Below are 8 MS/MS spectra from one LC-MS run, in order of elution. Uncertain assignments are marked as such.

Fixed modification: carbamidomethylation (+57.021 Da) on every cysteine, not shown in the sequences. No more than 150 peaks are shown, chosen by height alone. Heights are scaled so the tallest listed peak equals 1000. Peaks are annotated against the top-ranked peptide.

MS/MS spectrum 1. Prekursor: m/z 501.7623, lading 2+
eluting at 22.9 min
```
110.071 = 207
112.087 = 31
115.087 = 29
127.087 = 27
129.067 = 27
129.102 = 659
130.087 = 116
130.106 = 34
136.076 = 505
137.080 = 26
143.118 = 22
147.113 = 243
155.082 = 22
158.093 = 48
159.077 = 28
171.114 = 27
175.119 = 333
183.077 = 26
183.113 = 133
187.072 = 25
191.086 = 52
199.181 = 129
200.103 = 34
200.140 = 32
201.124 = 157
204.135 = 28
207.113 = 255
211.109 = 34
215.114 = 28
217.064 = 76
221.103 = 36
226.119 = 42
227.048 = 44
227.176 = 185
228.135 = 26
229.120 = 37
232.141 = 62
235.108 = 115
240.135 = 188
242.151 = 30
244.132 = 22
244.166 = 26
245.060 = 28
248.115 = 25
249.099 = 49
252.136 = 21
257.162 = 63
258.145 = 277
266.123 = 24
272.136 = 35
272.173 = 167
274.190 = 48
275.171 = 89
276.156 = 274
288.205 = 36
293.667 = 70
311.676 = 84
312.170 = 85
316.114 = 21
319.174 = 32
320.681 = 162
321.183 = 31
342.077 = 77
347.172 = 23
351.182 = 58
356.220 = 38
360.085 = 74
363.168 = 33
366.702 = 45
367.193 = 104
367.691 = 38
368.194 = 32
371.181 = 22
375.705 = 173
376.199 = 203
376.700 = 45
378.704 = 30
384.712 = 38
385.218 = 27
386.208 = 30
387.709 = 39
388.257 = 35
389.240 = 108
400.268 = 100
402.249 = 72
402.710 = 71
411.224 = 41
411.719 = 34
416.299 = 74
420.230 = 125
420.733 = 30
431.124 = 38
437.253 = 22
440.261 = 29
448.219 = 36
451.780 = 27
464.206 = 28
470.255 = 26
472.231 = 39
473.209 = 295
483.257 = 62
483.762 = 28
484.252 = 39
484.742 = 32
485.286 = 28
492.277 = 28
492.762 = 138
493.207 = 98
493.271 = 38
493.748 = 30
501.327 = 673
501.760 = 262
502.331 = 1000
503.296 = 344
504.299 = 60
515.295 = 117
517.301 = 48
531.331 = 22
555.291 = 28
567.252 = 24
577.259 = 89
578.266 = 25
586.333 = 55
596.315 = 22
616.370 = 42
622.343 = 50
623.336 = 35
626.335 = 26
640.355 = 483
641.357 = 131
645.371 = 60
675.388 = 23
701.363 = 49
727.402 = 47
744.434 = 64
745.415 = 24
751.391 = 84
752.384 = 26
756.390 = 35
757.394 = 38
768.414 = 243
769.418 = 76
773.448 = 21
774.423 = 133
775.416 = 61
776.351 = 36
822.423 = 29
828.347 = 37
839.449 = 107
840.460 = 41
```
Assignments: nothing assigned
Call: no confident match

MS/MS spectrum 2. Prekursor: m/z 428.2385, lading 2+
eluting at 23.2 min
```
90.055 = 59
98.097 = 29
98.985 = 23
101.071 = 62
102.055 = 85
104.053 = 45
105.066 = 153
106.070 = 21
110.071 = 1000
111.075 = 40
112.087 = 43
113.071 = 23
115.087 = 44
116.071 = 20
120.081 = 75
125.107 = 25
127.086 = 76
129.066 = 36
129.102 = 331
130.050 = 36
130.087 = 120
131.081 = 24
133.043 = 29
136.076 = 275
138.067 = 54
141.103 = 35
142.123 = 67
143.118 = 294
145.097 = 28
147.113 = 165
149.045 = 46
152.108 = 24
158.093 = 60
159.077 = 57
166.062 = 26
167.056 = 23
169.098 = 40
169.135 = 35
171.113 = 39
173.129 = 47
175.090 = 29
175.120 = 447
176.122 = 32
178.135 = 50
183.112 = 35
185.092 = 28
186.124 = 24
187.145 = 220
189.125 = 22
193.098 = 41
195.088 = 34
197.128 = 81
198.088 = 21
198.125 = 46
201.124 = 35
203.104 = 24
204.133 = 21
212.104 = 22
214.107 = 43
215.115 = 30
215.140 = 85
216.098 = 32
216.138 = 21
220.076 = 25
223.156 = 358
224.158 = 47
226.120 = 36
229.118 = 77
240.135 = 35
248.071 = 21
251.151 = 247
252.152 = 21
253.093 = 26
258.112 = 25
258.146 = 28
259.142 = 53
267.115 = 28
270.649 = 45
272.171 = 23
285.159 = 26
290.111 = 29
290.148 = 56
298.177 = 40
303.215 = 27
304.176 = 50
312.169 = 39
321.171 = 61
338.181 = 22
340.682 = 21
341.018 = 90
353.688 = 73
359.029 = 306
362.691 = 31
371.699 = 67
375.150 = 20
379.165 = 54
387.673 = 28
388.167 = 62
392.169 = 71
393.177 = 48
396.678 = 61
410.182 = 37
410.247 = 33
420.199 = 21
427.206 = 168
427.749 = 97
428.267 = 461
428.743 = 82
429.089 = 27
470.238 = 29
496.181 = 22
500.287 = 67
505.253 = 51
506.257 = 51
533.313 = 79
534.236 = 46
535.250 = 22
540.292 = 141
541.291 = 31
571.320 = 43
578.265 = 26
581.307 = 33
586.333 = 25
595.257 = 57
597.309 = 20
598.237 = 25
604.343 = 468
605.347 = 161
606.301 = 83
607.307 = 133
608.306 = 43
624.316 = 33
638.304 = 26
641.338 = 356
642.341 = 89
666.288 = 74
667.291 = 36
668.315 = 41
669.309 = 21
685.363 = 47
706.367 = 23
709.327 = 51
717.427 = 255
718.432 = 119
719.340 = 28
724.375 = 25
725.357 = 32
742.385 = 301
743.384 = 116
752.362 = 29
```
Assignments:
110.07: H immonium
111.08: H immonium M+1
112.09: R-NH3 immonium
158.09: y1-NH3
175.12: y1
176.12: y1 M+1
187.15: a2
197.13: b2-H2O
215.14: b2
270.65: y4(2+)
290.15: y2
298.18: b3-H2O
312.17: y5-H2O(2+)
321.17: y5(2+)
362.69: y6-H2O(2+)
371.70: y6(2+)
410.18: y3-NH3
540.29: y4
541.29: y4 M+1
624.32: y5-NH3
641.34: y5
642.34: y5 M+1
724.38: y6-H2O
725.36: y6-NH3
742.39: y6
743.38: y6 M+1
Call: ITTLHDR - 60%; none of these - 40%

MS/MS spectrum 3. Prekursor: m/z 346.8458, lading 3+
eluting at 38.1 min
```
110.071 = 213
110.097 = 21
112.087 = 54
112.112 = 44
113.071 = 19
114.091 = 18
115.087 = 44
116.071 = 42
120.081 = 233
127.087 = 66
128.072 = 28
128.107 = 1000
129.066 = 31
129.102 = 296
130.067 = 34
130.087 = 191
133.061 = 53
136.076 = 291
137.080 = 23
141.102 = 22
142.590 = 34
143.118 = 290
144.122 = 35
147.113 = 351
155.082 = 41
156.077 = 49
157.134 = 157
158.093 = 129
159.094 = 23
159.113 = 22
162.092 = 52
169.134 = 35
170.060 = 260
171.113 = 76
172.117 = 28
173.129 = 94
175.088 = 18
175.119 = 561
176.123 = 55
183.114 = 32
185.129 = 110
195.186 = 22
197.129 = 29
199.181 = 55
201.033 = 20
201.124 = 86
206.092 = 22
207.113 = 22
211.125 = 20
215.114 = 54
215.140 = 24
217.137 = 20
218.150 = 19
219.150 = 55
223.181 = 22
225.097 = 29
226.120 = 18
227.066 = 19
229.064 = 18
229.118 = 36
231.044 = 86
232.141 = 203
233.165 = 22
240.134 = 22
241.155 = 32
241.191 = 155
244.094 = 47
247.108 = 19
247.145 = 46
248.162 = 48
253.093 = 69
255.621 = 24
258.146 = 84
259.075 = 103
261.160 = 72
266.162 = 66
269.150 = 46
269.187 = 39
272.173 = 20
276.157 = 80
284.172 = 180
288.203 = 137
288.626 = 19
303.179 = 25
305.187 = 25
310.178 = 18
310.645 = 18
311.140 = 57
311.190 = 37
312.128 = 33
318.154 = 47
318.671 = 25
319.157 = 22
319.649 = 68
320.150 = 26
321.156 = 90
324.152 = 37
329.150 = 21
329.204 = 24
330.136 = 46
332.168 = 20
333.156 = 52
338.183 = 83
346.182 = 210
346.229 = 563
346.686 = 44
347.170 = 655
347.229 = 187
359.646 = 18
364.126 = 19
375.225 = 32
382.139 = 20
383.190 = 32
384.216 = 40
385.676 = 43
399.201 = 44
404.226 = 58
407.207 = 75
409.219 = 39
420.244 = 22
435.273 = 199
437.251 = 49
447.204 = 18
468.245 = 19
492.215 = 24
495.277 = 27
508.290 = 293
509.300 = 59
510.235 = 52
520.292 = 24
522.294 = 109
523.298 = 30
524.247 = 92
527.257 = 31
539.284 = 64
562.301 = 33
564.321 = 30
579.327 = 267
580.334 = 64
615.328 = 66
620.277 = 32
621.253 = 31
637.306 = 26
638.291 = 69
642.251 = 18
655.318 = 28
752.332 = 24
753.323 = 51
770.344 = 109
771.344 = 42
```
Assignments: nothing assigned
Call: no peptide assigned

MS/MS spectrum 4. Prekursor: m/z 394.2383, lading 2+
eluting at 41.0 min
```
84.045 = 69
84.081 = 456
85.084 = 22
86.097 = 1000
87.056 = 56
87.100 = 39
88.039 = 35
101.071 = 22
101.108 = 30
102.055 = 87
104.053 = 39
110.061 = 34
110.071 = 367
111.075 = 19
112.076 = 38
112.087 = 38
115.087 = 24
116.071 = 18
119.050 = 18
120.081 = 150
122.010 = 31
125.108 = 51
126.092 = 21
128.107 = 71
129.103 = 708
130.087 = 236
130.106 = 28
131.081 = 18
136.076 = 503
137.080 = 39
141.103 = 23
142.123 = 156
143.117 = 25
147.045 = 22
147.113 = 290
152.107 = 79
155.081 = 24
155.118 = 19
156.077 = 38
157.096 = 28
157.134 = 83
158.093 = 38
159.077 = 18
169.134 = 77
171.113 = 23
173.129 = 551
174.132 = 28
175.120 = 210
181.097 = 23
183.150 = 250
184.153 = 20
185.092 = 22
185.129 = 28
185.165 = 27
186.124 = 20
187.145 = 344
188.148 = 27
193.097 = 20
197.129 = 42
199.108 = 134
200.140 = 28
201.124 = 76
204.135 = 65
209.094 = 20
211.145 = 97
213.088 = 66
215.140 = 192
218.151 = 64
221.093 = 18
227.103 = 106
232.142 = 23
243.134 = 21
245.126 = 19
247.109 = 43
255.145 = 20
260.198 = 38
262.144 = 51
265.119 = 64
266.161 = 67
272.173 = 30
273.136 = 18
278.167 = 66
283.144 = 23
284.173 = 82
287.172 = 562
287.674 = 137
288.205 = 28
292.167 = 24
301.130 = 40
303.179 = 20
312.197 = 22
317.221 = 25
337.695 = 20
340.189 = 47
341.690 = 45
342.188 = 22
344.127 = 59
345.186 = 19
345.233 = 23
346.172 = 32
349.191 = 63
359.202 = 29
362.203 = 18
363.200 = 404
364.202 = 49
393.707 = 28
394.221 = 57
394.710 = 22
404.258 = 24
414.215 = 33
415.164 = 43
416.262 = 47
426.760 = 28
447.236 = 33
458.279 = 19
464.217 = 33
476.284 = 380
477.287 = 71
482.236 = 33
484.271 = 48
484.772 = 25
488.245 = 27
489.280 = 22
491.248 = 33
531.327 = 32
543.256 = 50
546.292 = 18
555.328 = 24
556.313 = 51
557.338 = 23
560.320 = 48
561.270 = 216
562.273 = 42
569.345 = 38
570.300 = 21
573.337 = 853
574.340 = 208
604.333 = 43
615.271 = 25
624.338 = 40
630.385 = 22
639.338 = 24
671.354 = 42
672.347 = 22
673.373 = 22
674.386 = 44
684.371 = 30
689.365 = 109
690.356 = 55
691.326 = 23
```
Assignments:
86.10: L/I immonium
87.10: L/I immonium M+1
112.09: R-NH3 immonium
158.09: y1-NH3
175.12: y1
187.15: a2
188.15: a2 M+1
197.13: b2-H2O
215.14: b2
245.13: y2-NH3
278.17: y5-H2O(2+)
287.17: y5(2+)
287.67: y5(2+) M+1
337.70: y6(2+)
345.19: y3-H2O
346.17: y3-NH3
363.20: y3
364.20: y3 M+1
476.28: y4
477.29: y4 M+1
555.33: y5-H2O
556.31: y5-NH3
573.34: y5
574.34: y5 M+1
674.39: y6
Call: LTPLTSR - 85%; none of these - 15%
Modifications: none; Chemical formula: C34H62N10O11; Theoretical neutral mass: 786.4600 Da; Share of listed intensity explained: 37%
Probably mixed in: SIEYKPDMAK (3+), giving y1 147.11, b2 201.12, y2 218.15, y3 349.19, y4 464.22, y5 561.27, y6 689.37

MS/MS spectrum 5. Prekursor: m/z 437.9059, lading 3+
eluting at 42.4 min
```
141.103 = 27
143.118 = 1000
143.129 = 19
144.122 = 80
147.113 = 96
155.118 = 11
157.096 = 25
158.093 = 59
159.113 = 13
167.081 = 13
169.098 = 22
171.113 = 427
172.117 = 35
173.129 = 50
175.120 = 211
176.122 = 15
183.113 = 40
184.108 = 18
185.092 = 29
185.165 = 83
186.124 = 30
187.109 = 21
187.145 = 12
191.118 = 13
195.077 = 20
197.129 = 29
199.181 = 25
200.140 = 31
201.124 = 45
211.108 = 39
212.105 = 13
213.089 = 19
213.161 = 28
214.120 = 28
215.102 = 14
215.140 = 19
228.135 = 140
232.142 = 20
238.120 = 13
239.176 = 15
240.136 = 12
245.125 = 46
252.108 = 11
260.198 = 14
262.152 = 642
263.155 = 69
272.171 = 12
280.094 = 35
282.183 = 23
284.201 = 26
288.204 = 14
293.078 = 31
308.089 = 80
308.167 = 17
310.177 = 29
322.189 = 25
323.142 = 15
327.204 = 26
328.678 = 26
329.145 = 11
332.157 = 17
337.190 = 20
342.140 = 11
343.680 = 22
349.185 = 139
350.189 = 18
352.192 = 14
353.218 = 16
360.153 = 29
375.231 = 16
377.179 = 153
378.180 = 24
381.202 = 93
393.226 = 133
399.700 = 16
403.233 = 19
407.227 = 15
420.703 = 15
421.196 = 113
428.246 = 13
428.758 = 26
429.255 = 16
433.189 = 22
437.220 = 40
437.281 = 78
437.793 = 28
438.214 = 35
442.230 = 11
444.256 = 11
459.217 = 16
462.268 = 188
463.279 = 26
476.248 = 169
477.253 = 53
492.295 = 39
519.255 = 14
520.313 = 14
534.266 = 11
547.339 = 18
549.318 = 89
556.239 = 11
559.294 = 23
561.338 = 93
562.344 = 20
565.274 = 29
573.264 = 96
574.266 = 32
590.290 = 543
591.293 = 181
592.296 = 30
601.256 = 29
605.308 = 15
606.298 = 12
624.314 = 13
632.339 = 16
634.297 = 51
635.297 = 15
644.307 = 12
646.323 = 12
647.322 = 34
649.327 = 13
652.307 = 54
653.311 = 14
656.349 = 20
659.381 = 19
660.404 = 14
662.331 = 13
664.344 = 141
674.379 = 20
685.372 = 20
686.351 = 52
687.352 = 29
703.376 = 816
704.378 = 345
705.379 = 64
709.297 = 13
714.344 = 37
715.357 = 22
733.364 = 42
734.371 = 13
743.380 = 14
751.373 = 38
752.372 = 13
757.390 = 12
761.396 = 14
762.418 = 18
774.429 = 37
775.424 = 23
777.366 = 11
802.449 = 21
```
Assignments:
143.12: a2
144.12: a2 M+1
158.09: y1-NH3
159.11: internal-SV-CO
169.10: internal-SV-H2O
171.11: b2
172.12: b2 M+1
173.13: internal-IS-CO
175.12: y1
176.12: y1 M+1
183.11: internal-IS-H2O
185.17: internal-VI-CO
187.11: internal-SV
201.12: internal-IS
213.16: internal-VI
245.13: y2-NH3
262.15: y2
263.16: y2 M+1
332.16: y3-NH3
349.19: y3
350.19: y3 M+1
381.20: y11(3+)
444.26: y4-H2O
462.27: y4
561.34: y5
562.34: y5 M+1
565.27: b6
624.31: a7
634.30: b7-H2O
635.30: b7-H2O M+1
652.31: b7
653.31: b7 M+1
660.40: y6
733.36: b8-H2O
734.37: b8-H2O M+1
751.37: b8
752.37: b8 M+1
Call: LGHEGASVVISSR - 99%
Modifications: none; Chemical formula: C55H94N18O19; Theoretical neutral mass: 1310.6943 Da; Share of listed intensity explained: 42%

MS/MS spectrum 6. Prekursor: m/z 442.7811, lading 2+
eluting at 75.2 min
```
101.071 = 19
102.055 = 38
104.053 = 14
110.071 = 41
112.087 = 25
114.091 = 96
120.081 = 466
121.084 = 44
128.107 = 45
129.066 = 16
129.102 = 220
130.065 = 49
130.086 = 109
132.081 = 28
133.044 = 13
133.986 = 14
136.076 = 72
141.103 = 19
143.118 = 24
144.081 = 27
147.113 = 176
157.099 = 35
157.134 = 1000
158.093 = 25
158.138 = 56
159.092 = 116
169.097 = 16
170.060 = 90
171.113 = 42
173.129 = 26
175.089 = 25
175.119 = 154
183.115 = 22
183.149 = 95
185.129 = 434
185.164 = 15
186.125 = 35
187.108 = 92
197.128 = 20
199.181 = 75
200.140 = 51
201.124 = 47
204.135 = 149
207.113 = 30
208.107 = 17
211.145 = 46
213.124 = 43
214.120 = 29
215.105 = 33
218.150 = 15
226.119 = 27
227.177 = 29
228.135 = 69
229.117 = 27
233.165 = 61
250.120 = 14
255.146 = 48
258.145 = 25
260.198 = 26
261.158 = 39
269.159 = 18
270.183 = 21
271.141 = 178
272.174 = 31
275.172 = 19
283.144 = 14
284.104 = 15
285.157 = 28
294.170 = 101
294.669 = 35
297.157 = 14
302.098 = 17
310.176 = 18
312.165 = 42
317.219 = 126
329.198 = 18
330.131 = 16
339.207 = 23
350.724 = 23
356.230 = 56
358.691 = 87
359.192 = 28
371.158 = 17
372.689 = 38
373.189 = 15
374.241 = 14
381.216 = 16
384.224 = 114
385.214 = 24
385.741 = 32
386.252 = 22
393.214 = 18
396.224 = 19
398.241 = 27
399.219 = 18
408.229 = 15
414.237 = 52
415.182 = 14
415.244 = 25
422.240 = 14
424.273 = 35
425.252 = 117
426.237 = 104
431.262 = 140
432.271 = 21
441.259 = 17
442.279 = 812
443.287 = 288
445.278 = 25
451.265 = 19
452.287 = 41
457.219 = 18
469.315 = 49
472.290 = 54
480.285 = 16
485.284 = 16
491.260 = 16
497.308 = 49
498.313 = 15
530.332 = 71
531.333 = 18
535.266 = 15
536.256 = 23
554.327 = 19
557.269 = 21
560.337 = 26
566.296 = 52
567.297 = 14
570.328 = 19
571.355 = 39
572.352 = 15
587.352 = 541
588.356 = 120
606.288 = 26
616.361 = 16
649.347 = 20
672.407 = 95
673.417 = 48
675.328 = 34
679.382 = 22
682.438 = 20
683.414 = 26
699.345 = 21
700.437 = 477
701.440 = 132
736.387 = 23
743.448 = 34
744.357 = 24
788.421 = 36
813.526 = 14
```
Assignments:
129.10: y1-H2O
130.09: y1-NH3
143.12: internal-LG-CO
147.11: y1
157.10: internal-GV
157.13: a2
158.14: a2 M+1
171.11: internal-LG
185.13: b2
186.13: y2-H2O
187.11: y2-NH3
199.18: internal-LL-CO
200.14: internal-NL-CO
204.14: y2
214.12: internal-VN
227.18: internal-LL
228.14: internal-NL
270.18: internal-LGV
271.14: internal-GVN
285.16: internal-NLG
317.22: y3
350.72: y7(2+)
384.22: internal-LGVN
414.24: y4-NH3
415.24: y4-NH3 M+1
431.26: y4
530.33: y5
531.33: y5 M+1
570.33: y6-NH3
587.35: y6
588.36: y6 M+1
683.41: y7-NH3
700.44: y7
701.44: y7 M+1
813.53: y8
Call: ALLGVNLGK - 99%
Modifications: none; Chemical formula: C40H73N11O11; Theoretical neutral mass: 883.5491 Da; Share of listed intensity explained: 47%

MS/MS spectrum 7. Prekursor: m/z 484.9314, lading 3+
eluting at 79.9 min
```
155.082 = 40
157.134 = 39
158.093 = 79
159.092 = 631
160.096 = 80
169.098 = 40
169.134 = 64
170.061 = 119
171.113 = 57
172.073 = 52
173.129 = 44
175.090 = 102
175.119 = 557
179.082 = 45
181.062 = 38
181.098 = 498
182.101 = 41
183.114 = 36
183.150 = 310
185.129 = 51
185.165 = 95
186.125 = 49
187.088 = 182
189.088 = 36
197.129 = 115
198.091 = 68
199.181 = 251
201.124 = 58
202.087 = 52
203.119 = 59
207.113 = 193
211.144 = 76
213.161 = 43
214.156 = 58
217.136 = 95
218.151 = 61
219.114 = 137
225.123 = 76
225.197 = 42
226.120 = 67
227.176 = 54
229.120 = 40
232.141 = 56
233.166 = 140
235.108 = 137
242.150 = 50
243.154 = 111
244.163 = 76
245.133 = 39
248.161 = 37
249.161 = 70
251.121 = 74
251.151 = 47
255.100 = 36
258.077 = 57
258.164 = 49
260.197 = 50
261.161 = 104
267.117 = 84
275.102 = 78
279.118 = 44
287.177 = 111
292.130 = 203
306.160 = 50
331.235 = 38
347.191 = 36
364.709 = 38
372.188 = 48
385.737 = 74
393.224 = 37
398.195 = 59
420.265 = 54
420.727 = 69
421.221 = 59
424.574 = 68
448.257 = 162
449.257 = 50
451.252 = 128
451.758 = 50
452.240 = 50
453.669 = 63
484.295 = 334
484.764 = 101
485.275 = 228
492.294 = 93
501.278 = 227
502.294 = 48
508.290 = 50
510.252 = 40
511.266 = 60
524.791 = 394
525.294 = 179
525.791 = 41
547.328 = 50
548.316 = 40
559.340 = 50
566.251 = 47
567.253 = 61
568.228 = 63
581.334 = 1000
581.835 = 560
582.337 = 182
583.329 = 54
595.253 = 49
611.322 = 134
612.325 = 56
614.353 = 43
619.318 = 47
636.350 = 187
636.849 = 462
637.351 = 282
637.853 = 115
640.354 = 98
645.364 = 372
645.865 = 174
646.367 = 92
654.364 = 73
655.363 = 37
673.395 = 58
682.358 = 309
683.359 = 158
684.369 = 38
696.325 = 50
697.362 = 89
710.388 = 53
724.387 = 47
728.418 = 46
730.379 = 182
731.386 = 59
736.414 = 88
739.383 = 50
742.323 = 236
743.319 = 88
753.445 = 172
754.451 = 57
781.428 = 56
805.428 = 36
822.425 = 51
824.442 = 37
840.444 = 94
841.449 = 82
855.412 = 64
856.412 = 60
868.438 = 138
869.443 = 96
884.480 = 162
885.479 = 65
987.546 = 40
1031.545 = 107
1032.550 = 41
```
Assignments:
158.09: y1-NH3
175.12: y1
275.10: b2-NH3
292.13: b2
385.74: y6(2+)
451.25: y7(2+)
451.76: y7(2+) M+1
501.28: y4
524.79: y8(2+)
525.29: y8(2+) M+1
525.79: y8(2+) M+2
581.33: y9(2+)
581.84: y9(2+) M+1
582.34: y9(2+) M+2
636.85: y10-NH3(2+)
637.35: y10-NH3(2+) M+1
637.85: y10-NH3(2+) M+2
640.35: y5-NH3
645.36: y10(2+)
645.87: y10(2+) M+1
646.37: y10(2+) M+2
753.45: y6-NH3
754.45: y6-NH3 M+1
884.48: y7-NH3
885.48: y7-NH3 M+1
1031.55: b8-H2O
1032.55: b8-H2O M+1
Call: YQLFMLRPTQR - 99%
Modifications: none; Chemical formula: C66H105N19O16S; Theoretical neutral mass: 1451.7707 Da; Share of listed intensity explained: 36%

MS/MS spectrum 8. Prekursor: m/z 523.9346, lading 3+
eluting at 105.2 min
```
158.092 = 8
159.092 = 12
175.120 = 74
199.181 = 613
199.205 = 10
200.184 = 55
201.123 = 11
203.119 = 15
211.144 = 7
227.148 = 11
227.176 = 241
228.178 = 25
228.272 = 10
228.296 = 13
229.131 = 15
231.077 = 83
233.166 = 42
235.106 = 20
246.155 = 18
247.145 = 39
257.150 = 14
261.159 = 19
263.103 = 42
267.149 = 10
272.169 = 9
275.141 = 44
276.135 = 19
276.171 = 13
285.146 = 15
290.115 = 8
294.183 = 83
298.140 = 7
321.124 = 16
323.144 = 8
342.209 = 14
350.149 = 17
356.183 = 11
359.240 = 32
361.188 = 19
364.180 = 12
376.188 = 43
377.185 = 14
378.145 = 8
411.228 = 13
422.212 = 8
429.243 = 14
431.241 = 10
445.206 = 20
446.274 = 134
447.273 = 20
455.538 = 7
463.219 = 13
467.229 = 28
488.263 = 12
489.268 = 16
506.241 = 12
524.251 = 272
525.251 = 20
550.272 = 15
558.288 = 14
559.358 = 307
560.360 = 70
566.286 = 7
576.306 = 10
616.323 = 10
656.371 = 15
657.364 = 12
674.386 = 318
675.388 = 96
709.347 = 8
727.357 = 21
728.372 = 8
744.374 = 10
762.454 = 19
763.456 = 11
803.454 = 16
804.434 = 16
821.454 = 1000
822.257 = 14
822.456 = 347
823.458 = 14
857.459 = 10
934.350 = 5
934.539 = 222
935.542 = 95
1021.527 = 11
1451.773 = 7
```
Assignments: nothing assigned
Call: not identified
A peptide near this m/z would explain some peaks: ILFDLSLAR (2+), giving y1 175.12, b2 227.18, y2 246.16, y3 359.24, y4 446.27, b4 489.27, y5 559.36, y6 674.39, y7 821.45, y8 934.54

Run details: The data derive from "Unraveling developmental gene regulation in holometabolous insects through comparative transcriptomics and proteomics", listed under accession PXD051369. The sample was sourced from Bombyx mori. Recorded for this sample: material: whole animal; time: pupa, day 3 post-pupation; stage: pupa. Enzyme used for proteolysis: trypsin. Note that the data were acquired on Orbitrap Exploris 480 with HCD fragmentation.